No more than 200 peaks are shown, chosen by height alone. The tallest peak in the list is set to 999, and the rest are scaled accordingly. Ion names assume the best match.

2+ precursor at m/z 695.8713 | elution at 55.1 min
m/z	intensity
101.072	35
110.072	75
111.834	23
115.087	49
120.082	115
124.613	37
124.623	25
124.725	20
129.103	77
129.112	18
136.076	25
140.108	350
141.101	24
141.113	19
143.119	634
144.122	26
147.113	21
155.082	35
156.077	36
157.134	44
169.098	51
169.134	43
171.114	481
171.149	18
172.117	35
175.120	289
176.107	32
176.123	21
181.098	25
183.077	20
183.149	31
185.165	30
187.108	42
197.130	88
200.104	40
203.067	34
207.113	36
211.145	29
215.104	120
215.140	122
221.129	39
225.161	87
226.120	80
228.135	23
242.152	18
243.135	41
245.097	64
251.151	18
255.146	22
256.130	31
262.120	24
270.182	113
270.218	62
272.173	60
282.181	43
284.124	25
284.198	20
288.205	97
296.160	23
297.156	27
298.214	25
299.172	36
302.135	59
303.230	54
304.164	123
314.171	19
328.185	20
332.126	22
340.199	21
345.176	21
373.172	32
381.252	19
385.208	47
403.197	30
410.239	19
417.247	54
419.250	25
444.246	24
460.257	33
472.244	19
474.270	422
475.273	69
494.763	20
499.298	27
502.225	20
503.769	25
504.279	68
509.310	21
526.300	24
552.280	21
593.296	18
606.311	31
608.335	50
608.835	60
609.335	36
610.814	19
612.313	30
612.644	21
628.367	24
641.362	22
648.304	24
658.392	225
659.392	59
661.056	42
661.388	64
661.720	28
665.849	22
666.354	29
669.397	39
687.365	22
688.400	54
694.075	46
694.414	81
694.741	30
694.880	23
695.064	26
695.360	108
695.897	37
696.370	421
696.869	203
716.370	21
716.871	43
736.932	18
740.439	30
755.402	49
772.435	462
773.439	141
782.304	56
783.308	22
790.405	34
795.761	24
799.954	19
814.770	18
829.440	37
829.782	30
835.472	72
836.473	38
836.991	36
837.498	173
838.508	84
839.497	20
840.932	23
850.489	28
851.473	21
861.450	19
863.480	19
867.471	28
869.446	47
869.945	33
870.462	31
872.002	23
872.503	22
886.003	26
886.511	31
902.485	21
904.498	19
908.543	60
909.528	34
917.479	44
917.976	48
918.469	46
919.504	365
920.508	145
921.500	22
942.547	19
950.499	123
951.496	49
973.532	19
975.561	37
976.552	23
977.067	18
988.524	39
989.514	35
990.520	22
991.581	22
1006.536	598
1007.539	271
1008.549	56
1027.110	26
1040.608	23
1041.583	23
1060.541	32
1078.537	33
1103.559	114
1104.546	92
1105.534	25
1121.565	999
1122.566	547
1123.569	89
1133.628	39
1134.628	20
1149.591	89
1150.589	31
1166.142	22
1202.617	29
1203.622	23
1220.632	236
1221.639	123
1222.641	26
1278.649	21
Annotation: 175.120 (y1+ +R); 304.164 (y2+ +E); 417.247 (y3+ +L); 474.270 (y4+ +G); 658.392 (y5+ +K[Propionyl]); 772.435 (y6+ +N); 919.504 (y7+ +F); 460.257 (y7++); 1006.536 (y8+ +S); 503.769 (y8++); 1121.565 (y9+ +D); 1220.632 (y10+ +V); 610.814 (y10++); 171.114 (b2+ +GL); 270.182 (b3+ +V); 385.208 (b4+ +D); 472.244 (b5+ +S); 917.479 (b8+ +FNK[Propionyl]); 641.362 (y5-NH3+); 755.402 (y6-NH3+); 902.485 (y7-NH3+); 988.524 (y8-H2O+); 989.514 (y8-NH3+); 494.763 (y8-H2O++); 1103.559 (y9-H2O+); 1104.546 (y9-NH3+); 552.280 (y9-H2O++); 1202.617 (y10-H2O+); 143.119 (a2+); 444.246 (a5+); 687.365 (prec-NH3++); 187.108 (internal VD-CO); 203.067 (internal DS); 215.104 (internal VD); 215.140 (internal LE-CO); 242.152 (internal K[Propionyl]G); 243.135 (internal LE); 262.120 (internal FN); 284.124 (internal VDS-H2O); 299.172 (internal NK[Propionyl]); 302.135 (internal VDS); 120.082 (immonium F); 144.122 (a2+ iso1); 172.117 (b2+ iso1); 176.123 (y1+ iso1); 475.273 (y4+ iso1); 659.392 (y5+ iso1); 773.439 (y6+ iso1); 920.508 (y7+ iso1); 990.520 (y8-NH3+ iso1); 1007.539 (y8+ iso1); 1008.549 (y8+ iso2); 1122.566 (y9+ iso1); 1123.569 (y9+ iso2); 1203.622 (y10-H2O+ iso1); 1221.639 (y10+ iso1); 1222.641 (y10+ iso2)
Candidate: GLVDSFNK[Propionyl]GLER
Match confidence: 0.90
Mods: propionylation on K8
Chemical formula: C61H99N17O20
Calculated monoisotopic mass: 1389.7252 Da
Mass error: +2.0 ppm
Explained intensity: 57%
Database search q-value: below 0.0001
Protein: Protein disulfide isomerase CRELD1 (CRELD1, Q96HD1)
Position in protein: 51-62
Protein's organism: Homo sapiens
Precursor neutral mass: 1389.728 Da
Order not shown by the fragments: G1-L2

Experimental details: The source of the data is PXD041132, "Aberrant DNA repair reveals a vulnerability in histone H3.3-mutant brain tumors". Derived from Homo sapiens. The study asks how pediatric glioma histone H3.3 mutations (K27M, G34R, G34V) affect histone modifications alongside aberrant DNA repair. U2OS cells expressing SNAP-tagged wild-type or mutant H3.3 were extracted, and histone bands were profiled for post-translational modifications by label-free LC-MS/MS, with solvent blanks included. Sample details: strain: U2OS; material: cells (histone gel bands from total extract). Proteins were digested with trypsin. The measurements used Q Exactive HF as the mass spectrometer and HCD for fragmentation.